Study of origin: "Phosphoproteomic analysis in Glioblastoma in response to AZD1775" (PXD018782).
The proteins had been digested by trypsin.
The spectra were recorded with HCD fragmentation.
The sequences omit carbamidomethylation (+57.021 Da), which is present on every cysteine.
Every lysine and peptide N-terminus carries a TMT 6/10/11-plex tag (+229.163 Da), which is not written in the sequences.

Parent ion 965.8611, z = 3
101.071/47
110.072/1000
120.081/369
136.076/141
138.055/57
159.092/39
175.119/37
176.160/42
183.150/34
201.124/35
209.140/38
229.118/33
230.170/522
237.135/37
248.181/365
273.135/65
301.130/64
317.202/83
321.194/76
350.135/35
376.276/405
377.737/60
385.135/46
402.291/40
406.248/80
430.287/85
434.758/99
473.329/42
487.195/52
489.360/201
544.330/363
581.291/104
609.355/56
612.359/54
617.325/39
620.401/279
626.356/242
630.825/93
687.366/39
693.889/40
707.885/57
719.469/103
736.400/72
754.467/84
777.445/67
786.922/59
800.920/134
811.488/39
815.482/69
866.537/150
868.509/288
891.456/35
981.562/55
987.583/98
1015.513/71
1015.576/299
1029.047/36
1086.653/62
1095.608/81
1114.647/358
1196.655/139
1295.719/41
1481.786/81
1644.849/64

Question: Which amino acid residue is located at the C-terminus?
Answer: The residue is lysine (K).

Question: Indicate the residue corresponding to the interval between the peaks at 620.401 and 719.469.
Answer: gap=99.068; residue=valine (V); residue mass=99.068

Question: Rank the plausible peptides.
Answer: SINPLGGFVHYGEVTNDFVMLK (prob. 99%)

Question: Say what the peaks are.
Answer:
110.072,imm(H)
120.081,imm(F)
136.076,imm(Y)
201.124,VT internal
209.140,VH-CO internal
229.118,EV internal
230.170,whole tag
237.135,VH internal
273.135,HY-CO internal
301.130,HY internal
317.202,b1+
350.135,YGE internal
376.276,y1+
402.291,a2+
430.287,b2+
487.195,HYGE internal
489.360,y2+
544.330,b3+
620.401,y3+
626.356,b10++
707.885,b11++
719.469,y4+
736.400,b12++
754.467,b5+
800.920,b13++
811.488,b6+
866.537,y5+
868.509,b7+
891.456,y13++
981.562,y6+
987.583,a8+
1015.513,b17++
1015.576,b8+
1086.653,a9+
1095.608,y7+
1114.647,b9+
1196.655,y8+
1295.719,y9+
1481.786,y11+
1644.849,y12+

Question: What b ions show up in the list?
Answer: b1, b2, b3, b5, b6, b7, b8, b9, b10, b11, b12, b13 and b17.

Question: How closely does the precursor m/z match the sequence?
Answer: Taking 965.8542 as the calculated m/z, the error equals +7.2 ppm.